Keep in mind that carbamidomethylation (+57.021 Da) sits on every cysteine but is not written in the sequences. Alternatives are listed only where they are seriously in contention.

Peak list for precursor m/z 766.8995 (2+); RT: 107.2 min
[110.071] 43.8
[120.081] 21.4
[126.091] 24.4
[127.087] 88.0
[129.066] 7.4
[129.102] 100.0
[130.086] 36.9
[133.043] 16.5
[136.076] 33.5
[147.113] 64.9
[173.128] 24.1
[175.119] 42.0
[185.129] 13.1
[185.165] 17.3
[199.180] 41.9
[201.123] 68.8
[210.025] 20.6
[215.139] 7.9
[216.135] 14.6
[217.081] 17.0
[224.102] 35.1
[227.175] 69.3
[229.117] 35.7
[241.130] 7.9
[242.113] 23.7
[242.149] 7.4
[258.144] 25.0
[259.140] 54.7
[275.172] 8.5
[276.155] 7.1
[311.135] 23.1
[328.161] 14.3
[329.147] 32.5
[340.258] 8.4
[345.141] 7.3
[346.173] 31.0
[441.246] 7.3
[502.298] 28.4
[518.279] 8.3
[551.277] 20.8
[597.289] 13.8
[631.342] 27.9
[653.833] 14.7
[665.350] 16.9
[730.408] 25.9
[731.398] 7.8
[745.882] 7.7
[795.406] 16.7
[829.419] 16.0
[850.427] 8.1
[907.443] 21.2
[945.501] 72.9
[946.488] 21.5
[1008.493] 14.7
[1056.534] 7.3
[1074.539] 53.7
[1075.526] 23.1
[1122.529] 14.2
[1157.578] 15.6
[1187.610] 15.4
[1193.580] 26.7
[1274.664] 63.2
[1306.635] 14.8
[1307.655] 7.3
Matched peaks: [(147.113, "y1"), (275.172, "y2"), (502.298, "y4"), (631.342, "y5"), (730.408, "y6"), (945.501, "y8"), (1074.539, "y9"), (1187.610, "y10"), (1274.664, "y11"), (259.140, "b2"), (346.173, "b3"), (129.102, "y1-H2O"), (130.086, "y1-NH3"), (258.144, "y2-NH3"), (1056.534, "y9-H2O"), (241.130, "b2-H2O"), (242.113, "b2-NH3"), (328.161, "b3-H2O"), (329.147, "b3-NH3"), (441.246, "b4-H2O"), (345.141, "ESQ internal")]
Putative IDs:
1. [Carbamyl]-SKSLESQVENLQK: secure
Modifications: carbamylation on the N-terminus; Theoretical neutral mass: 1531.7842 Da; Mass error: +0.2 ppm; Protein's organism: Homo sapiens

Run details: Species sampled: Homo sapiens. Protease used: trypsin. Fragmented using HCD.